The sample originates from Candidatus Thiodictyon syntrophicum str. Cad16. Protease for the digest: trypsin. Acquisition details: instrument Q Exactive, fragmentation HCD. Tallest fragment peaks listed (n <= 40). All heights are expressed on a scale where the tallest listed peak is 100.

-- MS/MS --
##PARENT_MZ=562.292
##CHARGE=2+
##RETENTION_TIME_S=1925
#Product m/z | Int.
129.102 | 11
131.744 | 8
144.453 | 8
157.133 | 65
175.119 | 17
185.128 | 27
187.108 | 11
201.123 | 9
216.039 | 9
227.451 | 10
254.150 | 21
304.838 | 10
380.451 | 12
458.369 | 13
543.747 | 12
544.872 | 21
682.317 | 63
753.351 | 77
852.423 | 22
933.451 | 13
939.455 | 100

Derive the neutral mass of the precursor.
With 1.00728 as the proton mass, (m/z − 1.00728) × 2 = 1122.569 Da.

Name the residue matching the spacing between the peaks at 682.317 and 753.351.
Between the peaks lies a gap of 71.034, matching alanine (A), for which the residue mass is 71.037.

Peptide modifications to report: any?
No, none.

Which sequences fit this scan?
1. AISVAGGYTER, high

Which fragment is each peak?
157.133 a2; 175.119 y1; 185.128 b2; 187.108 internal SV; 201.123 internal IS; 254.150 b3-H2O; 682.317 y6; 753.351 y7; 852.423 y8; 939.455 y9

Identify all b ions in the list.
b2.

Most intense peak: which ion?
The peak at m/z 939.455 is assigned to y9, which represents the last 9 residues (SVAGGYTER), charge 1+.